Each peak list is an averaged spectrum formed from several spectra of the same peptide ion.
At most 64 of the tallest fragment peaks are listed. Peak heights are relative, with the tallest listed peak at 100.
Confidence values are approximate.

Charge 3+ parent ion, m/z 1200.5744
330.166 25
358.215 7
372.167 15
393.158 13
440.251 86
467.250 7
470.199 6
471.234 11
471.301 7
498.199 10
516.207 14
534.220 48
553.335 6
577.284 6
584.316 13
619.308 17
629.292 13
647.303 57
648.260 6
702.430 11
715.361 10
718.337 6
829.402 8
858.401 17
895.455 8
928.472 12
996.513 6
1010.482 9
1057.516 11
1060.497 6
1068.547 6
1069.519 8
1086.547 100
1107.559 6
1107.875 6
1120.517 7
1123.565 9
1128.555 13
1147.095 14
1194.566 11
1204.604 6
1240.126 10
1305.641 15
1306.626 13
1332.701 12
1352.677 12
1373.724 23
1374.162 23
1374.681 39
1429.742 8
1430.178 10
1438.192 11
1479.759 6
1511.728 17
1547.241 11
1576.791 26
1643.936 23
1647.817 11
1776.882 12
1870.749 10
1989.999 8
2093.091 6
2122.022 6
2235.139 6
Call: FMNLAFQ(+0.98)HMADTAERLNEFPEQFEPLFGLR
How sure: 0.50
Competing matches: FMN(+0.98)LAFQHMADTAERLNEFPEQFEPLFGLR, 0.40
Too few site-determining ions to place the modification firmly.
Organism: Escherichia coli
Fragment ions under the best match: 393.158 b3 | 577.284 b5 | 702.430 y6 | 996.513 y16 2+ | 1107.875 y28 3+ | 1147.095 y19 2+ | 1194.566 parent-H2O 3+ | 1204.604 y20 2+ | 1240.126 y21 2+ | 1305.641 y22 2+ | 1332.701 y11 | 1374.162 y23 2+ | 1374.681 y23 2+ 13C | 1430.178 y24-NH3 2+ | 1479.759 y12

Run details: In terms of species, the sample is from Escherichia coli. Fragmentation was done with HCD.